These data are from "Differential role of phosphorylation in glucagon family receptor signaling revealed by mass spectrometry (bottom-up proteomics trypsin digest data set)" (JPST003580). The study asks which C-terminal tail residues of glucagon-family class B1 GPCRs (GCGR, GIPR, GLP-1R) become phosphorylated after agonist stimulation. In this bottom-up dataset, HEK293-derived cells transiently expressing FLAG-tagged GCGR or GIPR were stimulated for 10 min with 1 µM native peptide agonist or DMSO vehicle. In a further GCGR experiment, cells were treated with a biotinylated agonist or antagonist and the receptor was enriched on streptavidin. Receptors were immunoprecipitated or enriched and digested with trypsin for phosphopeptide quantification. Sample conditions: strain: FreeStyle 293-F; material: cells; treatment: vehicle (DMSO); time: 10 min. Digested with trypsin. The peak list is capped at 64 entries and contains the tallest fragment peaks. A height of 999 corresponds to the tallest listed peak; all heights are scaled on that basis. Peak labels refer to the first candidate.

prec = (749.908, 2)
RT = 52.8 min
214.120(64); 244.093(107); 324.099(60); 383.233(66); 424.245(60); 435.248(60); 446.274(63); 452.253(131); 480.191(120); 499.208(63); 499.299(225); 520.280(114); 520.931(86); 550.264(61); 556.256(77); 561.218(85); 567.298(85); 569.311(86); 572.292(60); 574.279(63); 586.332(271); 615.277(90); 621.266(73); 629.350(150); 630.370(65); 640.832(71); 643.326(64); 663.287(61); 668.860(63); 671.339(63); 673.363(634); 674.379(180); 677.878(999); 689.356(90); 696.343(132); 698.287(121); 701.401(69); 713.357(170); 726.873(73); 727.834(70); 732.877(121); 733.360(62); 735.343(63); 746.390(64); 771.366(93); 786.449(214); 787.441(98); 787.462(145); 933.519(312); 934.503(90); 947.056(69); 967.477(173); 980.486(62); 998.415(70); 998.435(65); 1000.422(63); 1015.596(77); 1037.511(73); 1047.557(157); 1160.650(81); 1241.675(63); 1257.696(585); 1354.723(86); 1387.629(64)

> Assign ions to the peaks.
  214.120 a2
  452.253 b4
  499.299 y4
  569.311 y5-NH3
  586.332 y5
  629.350 y11^2
  673.363 y6
  677.878 y12^2
  696.343 b6-NH3
  713.357 b6
  786.449 y7
  933.519 y8
  1047.557 y9
  1160.650 y10
  1257.696 y11

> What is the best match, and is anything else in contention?
[Carbamidomethyl]-SPPLNFLSSPVQR
Confidence: 85%
Lower-ranked matches: anything else (confidence 15%)